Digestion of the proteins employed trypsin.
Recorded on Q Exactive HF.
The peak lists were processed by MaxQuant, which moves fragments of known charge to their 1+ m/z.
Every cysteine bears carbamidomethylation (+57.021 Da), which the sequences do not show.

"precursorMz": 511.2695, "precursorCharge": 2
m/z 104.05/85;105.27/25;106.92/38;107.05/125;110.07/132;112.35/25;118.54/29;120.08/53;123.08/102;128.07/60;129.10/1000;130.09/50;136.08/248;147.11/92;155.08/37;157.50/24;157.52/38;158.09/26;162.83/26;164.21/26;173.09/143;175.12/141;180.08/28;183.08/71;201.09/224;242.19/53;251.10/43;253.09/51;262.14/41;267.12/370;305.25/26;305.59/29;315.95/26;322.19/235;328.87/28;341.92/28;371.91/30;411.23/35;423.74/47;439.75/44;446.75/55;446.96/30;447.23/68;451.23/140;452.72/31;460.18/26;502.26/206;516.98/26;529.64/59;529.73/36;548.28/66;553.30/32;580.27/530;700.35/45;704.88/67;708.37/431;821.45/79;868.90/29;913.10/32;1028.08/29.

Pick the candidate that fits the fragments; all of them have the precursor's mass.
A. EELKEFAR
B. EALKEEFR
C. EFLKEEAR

Candidate B, EALKEEFR. b and y ion matches: 2 for A, 10 for B and 2 for C.

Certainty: 99%
Identified fragments:
mz,ion
580.27,y4
708.37,y5
322.19,y2
201.09,b2
502.26,p-18^2
173.09,a2
175.12,y1
451.23,y3
821.45,y6
183.08,b2-18
446.75,y7^2
120.08,immonium F
242.19,int. LK
700.35,b6
411.23,y6^2
553.30,b5-18
158.09,y1-17